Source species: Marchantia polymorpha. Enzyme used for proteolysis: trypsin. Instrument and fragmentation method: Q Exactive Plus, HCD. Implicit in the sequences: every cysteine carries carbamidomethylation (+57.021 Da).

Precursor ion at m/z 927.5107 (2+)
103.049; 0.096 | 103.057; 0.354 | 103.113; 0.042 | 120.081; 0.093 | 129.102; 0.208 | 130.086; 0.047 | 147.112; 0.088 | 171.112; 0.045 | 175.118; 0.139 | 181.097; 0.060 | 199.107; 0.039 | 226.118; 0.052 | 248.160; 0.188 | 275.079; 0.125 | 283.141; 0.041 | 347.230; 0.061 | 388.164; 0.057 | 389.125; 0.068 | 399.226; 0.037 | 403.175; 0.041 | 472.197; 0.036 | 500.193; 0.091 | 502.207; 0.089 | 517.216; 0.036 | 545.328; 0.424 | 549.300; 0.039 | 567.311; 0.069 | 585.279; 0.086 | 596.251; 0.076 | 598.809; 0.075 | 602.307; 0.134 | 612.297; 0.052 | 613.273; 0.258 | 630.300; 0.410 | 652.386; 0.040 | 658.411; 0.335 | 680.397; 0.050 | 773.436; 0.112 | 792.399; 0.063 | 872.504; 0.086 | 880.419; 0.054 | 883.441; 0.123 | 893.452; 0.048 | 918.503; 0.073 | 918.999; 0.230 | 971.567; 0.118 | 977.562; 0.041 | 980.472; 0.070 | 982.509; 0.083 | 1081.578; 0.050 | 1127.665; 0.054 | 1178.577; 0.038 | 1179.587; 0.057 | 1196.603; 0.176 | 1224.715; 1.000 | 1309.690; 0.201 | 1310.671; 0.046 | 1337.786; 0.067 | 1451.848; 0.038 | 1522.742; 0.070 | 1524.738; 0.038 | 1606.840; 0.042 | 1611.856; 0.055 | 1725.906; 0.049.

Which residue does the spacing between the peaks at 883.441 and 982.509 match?
Gap: 99.068 | Match: valine (V) | Residue mass: 99.068

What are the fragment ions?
{"y1": 147.112, "y2": 248.160, "y3": 347.230, "y5": 545.328, "y6": 658.411, "y7": 773.436, "y8": 872.504, "y9": 971.567, "y11": 1127.665, "y12": 1224.715, "y13": 1337.786, "y14": 1451.848, "y15": 1611.856, "y16": 1725.906, "b3": 403.175, "b4": 517.216, "b5": 630.300, "b8": 883.441, "b9": 982.509, "b10": 1081.578, "b11": 1196.603, "b11²⁺": 598.809, "b12": 1309.690, "b15": 1606.840, "y1-H2O": 129.102, "y1-NH3": 130.086, "b2-NH3": 226.118, "b4-NH3": 500.193, "b5-NH3": 613.273, "b11-NH3": 1179.587, "a5": 602.307, "prec-H2O²⁺": 918.503, "prec-NH3²⁺": 918.999, "PT-CO internal": 171.112, "PT-H2O internal": 181.097, "PT internal": 199.107, "NC internal": 275.079, "CNL internal": 388.164, "NCN internal": 389.125, "NCNL internal": 502.207, "PGVVVD internal": 567.311}

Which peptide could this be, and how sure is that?
KNCNLPGVVVDLPTVTK
Match confidence: high